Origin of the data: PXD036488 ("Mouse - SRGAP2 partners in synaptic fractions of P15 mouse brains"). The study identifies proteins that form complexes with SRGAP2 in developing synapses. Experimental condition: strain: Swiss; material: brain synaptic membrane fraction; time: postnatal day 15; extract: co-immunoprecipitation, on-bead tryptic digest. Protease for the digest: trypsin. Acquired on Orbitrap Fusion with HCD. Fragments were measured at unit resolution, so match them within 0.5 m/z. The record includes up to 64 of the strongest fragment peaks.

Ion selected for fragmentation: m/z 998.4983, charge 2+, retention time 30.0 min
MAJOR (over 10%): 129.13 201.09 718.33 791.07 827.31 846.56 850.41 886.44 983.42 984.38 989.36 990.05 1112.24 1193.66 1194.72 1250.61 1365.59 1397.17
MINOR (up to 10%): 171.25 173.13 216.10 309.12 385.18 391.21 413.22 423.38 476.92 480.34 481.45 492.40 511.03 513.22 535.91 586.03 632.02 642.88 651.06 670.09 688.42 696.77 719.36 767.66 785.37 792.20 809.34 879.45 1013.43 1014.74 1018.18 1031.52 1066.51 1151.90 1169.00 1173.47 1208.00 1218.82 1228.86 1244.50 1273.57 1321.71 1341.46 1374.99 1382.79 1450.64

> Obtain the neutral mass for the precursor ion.
1994.982 Da, from (m/z − 1.00728) × 2.

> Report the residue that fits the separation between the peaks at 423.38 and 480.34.
Here the gap is 56.96, a match for glycine (G) with its residue mass of 57.02.

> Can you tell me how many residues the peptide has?
19 residues in total.

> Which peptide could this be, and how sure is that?
SLSQSQGDPLPPAHTGTFR
Chance of being right: 99%

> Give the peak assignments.
a2 (173.13), b2 (201.09), y3 (423.38), y4 (480.34), y9^2 (492.40), b7 (688.42), y6 (718.33), y6 13C (719.36), b8-H2O (785.37), y15^2 (791.07), y8 (886.44), y9 (983.42), y9 13C (984.38), p-H2O^2 (989.36), b10 (1013.43), y11 (1193.66), y11 13C (1194.72), a13 (1250.61), y13 (1365.59)

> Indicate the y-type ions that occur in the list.
y3, y4, y6, y8, y9, y11, y13 and y15.

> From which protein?
Catenin delta-2 (Ctnnd2, O35927), residues 433 to 451.